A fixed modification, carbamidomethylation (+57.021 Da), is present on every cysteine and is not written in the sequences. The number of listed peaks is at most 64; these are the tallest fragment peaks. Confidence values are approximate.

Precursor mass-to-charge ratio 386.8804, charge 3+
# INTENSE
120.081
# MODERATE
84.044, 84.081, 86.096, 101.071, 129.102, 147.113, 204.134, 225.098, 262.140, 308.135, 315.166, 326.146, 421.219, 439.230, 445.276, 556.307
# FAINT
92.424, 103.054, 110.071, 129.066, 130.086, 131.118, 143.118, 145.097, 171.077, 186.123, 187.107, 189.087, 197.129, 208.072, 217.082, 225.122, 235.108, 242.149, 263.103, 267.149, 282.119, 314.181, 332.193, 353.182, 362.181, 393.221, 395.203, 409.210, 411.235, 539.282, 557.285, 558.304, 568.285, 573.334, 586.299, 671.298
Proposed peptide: SHTIFQLQGK
Confidence in the match: 0.99
Other possibilities: none in contention
Modified residues: none
Elemental formula: C52H83N15O15
Calculated mass: 1157.6193 Da
Precursor mass error: +0.1 ppm
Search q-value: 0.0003
Precursor neutral mass: 1157.619 Da
Matched peaks: 84.044 [Imm-Q-NH3], 84.081 [Imm-K-NH3], 86.096 [Imm-L/I], 101.071 [Imm-Q], 110.071 [Imm-H], 120.081 [Imm-F], 129.102 [y1-H2O], 130.086 [y1-NH3], 147.113 [y1], 186.123 [y2-H2O], 187.107 [y2-NH3], 204.134 [y2], 225.098 [b2], 242.149 [internal-QL], 308.135 [b3-H2O], 314.181 [y3-H2O], 315.166 [y3-NH3], 326.146 [b3], 332.193 [y3], 411.235 [a4], 421.219 [b4-H2O], 439.230 [b4], 445.276 [y4], 556.307 [y5-NH3], 558.304 [a5], 568.285 [b5-H2O], 573.334 [y5], 586.299 [b5]

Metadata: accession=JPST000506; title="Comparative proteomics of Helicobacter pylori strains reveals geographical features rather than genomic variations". Experimental condition: organism: Helicobacter pylori. enzyme=trypsin.